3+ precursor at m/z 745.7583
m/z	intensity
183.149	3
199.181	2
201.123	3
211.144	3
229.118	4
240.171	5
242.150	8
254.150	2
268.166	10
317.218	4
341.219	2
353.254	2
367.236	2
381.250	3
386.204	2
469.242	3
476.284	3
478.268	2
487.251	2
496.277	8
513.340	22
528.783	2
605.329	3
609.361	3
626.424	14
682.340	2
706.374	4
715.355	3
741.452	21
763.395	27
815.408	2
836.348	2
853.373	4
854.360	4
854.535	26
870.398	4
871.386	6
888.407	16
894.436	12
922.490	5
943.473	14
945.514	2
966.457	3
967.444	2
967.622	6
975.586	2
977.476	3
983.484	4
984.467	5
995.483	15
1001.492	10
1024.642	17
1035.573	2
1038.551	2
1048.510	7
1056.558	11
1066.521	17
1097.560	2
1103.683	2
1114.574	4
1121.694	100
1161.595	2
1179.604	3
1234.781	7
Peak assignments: 183.15 = internal-LP-CO, 201.12 = b2+, 211.14 = internal-LP, 229.12 = internal-LD, 254.15 = internal-PVG, 268.17 = internal-LPG, 317.22 = y3+, 367.24 = internal-LPVG, 381.25 = internal-ILPG, 386.20 = b4+, 469.24 = b5-H2O+, 487.25 = b5+, 496.28 = internal-PGILD, 513.34 = y5+, 609.36 = internal-PGILDL, 626.42 = y6+, 741.45 = y7+, 854.54 = y8+, 870.40 = b9-H2O+, 871.39 = b9-NH3+, 888.41 = b9+, 967.62 = y9+, 983.48 = b10-H2O+, 984.47 = b10-NH3+, 1001.49 = b10+, 1024.64 = y10+, 1103.68 = y11-H2O+, 1114.57 = b11+, 1121.69 = y11+, 1234.78 = y12+
Candidate peptides:
* ISNATTNGEILPGILDLPVGLK (0.99)
PTMs: none | Elemental formula: C100H171N25O32 | Monoisotopic mass: 2234.2522 Da | Precursor error: +0.4 ppm | Matched intensity: 63% | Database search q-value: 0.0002 | From protein: Exocyst complex component SEC3 (SEC3, P33332) | Neutral mass: 2234.253 Da

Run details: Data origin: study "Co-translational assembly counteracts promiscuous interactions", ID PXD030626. The sample is from Saccharomyces cerevisiae. Experimental condition: material: affinity pull-down eluate. The digesting enzyme was trypsin. Acquisition instrument: Orbitrap Fusion Lumos. Note that fragments of known charge are reported as if singly charged.